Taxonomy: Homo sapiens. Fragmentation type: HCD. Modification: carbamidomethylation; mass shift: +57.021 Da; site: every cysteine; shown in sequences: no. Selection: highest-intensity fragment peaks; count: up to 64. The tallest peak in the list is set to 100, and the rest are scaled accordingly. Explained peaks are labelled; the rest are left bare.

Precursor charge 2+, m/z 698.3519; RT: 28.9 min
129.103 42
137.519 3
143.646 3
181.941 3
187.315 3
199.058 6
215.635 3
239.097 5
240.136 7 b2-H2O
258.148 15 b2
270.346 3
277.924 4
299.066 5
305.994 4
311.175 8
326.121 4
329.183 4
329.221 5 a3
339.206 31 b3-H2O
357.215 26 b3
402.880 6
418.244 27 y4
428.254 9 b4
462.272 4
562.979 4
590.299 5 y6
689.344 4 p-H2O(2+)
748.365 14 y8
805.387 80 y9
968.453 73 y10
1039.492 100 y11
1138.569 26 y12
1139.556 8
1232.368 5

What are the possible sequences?
1) Q[Deamidated]KVAYGGTGDAATR [0.99]

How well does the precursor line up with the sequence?
The calculated value is m/z 698.3468, and the resulting error is +7.3 ppm.